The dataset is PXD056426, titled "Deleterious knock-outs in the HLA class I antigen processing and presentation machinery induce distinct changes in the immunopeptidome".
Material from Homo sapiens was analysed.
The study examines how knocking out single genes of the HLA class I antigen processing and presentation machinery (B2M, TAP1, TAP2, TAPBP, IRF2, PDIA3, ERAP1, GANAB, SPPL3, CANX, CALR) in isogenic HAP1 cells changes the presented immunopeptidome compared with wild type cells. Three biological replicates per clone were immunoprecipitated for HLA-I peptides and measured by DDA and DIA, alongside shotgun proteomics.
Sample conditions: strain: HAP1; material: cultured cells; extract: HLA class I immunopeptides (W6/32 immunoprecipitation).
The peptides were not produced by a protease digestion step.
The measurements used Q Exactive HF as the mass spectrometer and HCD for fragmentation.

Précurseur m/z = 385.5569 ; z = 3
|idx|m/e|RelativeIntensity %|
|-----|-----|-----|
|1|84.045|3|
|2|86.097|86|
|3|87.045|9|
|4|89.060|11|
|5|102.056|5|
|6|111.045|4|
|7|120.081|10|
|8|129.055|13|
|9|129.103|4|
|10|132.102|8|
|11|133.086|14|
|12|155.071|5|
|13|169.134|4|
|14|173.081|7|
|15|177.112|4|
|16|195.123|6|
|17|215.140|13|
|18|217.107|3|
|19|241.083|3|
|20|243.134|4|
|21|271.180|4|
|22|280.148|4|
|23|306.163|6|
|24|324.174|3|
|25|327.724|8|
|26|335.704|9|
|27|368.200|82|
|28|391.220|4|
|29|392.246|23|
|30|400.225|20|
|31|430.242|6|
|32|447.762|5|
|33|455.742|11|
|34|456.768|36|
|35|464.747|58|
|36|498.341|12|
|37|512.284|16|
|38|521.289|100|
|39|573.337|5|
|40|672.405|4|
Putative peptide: IEEERPIRL (firm, 99%)
Calculated mass: 1153.6455 Da; Explained intensity: 51%; Cleavages seen: 6 of 8; Taxon: Homo sapiens; Neutral mass: 1153.649 Da
Peak labels: 521.289 = y(8)++, 86.097 = L/I immonium, 456.768 = y(7)++, 392.246 = y(6)++, 512.284 = b(8)++, 215.140 = a(2), 498.341 = y(4), 132.102 = y(1), 327.724 = y(5)++, 102.056 = E immonium, 447.762 = y(7)-H2O++, 271.180 = y(2)-NH3, 243.134 = b(2), 84.045 = E-H2O immonium